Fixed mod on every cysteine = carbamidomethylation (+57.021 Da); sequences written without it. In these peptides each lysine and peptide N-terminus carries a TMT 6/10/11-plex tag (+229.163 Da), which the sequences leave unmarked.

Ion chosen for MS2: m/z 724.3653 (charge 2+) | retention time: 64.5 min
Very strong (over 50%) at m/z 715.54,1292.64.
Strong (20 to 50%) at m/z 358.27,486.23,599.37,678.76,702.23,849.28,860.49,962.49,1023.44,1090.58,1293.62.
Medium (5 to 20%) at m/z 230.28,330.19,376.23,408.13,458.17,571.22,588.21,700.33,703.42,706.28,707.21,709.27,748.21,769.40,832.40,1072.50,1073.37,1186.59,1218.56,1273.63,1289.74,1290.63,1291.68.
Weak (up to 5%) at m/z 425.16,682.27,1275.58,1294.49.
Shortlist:
1. QQLTCYYSR | 0.99
Modifications: only the fixed ones; Formula: C60[13C]4H99N16[15N]O19S; Monoisotopic mass: 1446.7128 Da; Mass error: +2.2 ppm; From protein: Ubiquitinconjugating enzyme subfamily protein (PAPYR_6789, A0ABQ8UK41); Location: 203-211; Species: Paratrimastix pyriformis; Neutral mass: 1446.716 Da; Order not fixed by the main ion series: none
Matched peaks: y4 588.21, y5 748.21, y6 849.28, y7 962.49, y8 1090.58, b1 358.27, b2 486.23, b3 599.37, b4 700.33, b5 860.49, b6 1023.44, b7 1186.59, b8 1273.63, y3-NH3 408.13, y8-H2O 1072.50, y8-NH3 1073.37, b4-H2O 682.27, a1 330.19, a2 458.17, y4-NH3 or a3 571.22, p-H2O(2+) 715.54

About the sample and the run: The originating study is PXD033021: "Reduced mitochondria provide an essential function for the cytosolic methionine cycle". Sample source (organism): Paratrimastix pyriformis. Differential centrifugation fractions (9 pellets plus cytosol); SP3 trypsin digestion; TMT10plex labelling; pooled and high-pH reversed-phase fractionated into 8 fractions; nanoLC on 50 cm EASY-Spray column, Orbitrap Fusion SPS-MS3. Sample conditions: material: cells; tmt channels: differential centrifugation subcellular fractions (LOPIT). The proteins were cleaved with trypsin. Peptides were fragmented with CID and the spectra were recorded on Orbitrap Fusion. Low-resolution MS/MS; allow 0.5 m/z on fragment masses.